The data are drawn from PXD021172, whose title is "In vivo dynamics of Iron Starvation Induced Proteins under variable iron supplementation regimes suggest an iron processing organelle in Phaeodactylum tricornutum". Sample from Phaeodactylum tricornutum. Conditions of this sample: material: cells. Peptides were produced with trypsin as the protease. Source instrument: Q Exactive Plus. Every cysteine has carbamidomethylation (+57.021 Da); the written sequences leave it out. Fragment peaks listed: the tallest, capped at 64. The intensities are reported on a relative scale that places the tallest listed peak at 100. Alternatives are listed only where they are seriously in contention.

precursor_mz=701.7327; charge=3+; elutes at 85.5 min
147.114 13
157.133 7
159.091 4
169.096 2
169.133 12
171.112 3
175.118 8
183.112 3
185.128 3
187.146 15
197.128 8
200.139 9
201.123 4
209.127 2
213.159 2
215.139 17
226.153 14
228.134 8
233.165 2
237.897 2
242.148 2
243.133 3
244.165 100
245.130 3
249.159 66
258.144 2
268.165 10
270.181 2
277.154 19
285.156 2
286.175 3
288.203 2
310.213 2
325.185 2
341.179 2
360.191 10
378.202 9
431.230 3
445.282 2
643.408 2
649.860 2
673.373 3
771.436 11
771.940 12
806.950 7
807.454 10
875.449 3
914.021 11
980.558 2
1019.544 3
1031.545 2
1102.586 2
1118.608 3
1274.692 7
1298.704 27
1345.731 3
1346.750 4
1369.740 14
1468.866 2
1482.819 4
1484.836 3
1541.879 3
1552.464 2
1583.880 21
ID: YITLAPVAGVVGLGLNLADPK plus a sodium ion in place of a proton (+21.982 Da), site not determined
Confidence in the match: strong
From protein: Acyl-CoA dehydrogenase/oxidase N-terminal domain-containing protein (PTTT1_LOCUS48436, A0A8J9SFM7)
Annotation: y1 147.114; y2 244.165; y10 1019.544; y11 1118.608; y13 1274.692; y14 1345.731; y14++ 673.373; y16 1541.879; y16++ 771.436; y17++ 806.950; y19++ 914.021; b2 277.154; b3 378.202; y2-H2O 226.153; b3-H2O 360.191; a2 249.159; int LA-CO 157.133; int AP 169.096; int PV-CO 169.133; int VA 171.112; int LA 185.128; int IT-CO 187.146; int PV 197.128; int LN-CO 200.139; int IT 215.139; int LN 228.134; int APV 268.165; int VGL 270.181; int GLN 285.156; int TLA 286.175; int PVAG 325.185; y16++ isotope 771.940; y17++ isotope 807.454